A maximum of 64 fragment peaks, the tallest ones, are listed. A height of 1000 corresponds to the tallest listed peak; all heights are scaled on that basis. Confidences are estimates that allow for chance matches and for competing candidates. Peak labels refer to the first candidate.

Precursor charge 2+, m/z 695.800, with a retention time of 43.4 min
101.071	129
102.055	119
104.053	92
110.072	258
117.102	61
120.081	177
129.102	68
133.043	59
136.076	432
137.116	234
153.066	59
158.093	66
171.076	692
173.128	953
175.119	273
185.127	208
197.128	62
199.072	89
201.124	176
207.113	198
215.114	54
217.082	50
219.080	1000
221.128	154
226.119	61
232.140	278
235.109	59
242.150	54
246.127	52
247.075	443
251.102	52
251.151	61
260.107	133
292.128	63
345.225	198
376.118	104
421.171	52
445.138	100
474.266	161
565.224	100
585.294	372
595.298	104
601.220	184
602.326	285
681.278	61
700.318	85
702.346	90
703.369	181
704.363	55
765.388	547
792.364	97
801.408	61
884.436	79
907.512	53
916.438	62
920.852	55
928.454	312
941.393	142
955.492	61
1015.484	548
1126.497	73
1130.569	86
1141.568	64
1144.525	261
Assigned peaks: 175.12 -> y1 +R | 232.14 -> y2 +G | 345.23 -> y3 +I | 474.27 -> y4 +E | 602.33 -> y5 +Q | 765.39 -> y6 +Y | 928.45 -> y7 +Y | 1015.48 -> y8 +S | 1144.53 -> y9 +E | 247.08 -> b2 +DM | 376.12 -> b3 +E | 158.09 -> y1-NH3 | 215.11 -> y2-NH3 | 585.29 -> y5-NH3 | 445.14 -> b4-H2O | 219.08 -> a2 | 199.07 -> int. ES-H2O | 217.08 -> int. ES | 251.10 -> int. SY | 292.13 -> int. YQ | 421.17 -> int. YQE | 101.07 -> immonium Q | 102.06 -> immonium E | 104.05 -> immonium M | 136.08 -> immonium Y
Possible sequences:
1) DMESYYQEIGR [99%]
Modifications: none; Calculated monoisotopic mass: 1389.5871 Da; Backbone bonds with an ion: 9 of 10; From protein: Bifunctional 3'-5' exonuclease/ATP-dependent helicase WRN (WRN, Q14191); Neutral mass: 1389.585 Da; Residues whose order the peaks leave open: D1-M2

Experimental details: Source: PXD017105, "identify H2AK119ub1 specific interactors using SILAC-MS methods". In terms of species, the sample is from Homo sapiens. Sample details: strain: HEK293T; material: nuclear extract pull-down; extract: mononucleosome pull-down, in-gel digest; bait: H2AK119ub1 mononucleosome and unmodified H2A mononucleosome mixed. Proteolytic enzyme: trypsin. Instrument used: Q Exactive. Fragmentation used: HCD.